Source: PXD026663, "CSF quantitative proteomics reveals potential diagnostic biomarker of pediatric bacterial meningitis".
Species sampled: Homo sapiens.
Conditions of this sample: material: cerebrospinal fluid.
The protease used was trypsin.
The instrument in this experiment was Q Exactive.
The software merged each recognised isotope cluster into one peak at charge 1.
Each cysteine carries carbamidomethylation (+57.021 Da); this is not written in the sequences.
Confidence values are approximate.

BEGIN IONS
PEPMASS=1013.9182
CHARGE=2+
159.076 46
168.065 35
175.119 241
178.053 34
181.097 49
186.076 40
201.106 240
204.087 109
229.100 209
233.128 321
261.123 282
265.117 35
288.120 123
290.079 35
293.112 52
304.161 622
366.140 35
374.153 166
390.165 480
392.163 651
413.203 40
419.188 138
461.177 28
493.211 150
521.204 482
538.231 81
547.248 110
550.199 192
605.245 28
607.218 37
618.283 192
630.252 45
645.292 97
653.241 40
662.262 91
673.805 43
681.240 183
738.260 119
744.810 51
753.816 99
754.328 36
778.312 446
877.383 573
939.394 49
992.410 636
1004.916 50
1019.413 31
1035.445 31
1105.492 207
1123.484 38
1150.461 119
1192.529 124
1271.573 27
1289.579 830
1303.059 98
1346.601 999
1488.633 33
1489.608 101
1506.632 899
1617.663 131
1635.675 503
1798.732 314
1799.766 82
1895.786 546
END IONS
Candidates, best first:
1) MPYECGPSLDVCAQDER (confidence 99%)
Calculated monoisotopic mass: 2025.8230 Da; Intensity explained: 92%; Observed mass: 2025.822 Da; Residues whose order the peaks leave open: none
Explained peaks:
m/z 175.119: y1
m/z 201.106: a2
m/z 229.100: b2
m/z 233.128: int(PY-CO)
m/z 261.123: int(PY)
m/z 265.117: int(YE-CO)
m/z 290.079: int(EC)
m/z 293.112: int(YE)
m/z 304.161: y2
m/z 374.153: b3-H2O
m/z 390.165: int(PYE)
m/z 392.163: b3
m/z 413.203: int(PSLD)
m/z 419.188: y3
m/z 493.211: a4
m/z 521.204: b4
m/z 547.248: y4
m/z 550.199: int(PYEC)
m/z 607.218: int(PYECG)
m/z 618.283: y5
m/z 645.292: y11^2
m/z 653.241: a5
m/z 673.805: y12^2
m/z 681.240: b5
m/z 738.260: b6
m/z 744.810: y13-H2O^2
m/z 753.816: y13^2
m/z 778.312: y6
m/z 877.383: y7
m/z 939.394: y16-H2O^2
m/z 992.410: y8
m/z 1004.916: parent-H2O^2
m/z 1105.492: y9
m/z 1150.461: b10
m/z 1192.529: y10
m/z 1271.573: y11-H2O
m/z 1289.579: y11
m/z 1346.601: y12
m/z 1488.633: y13-H2O
m/z 1489.608: y13-NH3
m/z 1506.632: y13
m/z 1617.663: y14-H2O
m/z 1635.675: y14
m/z 1798.732: y15
m/z 1895.786: y16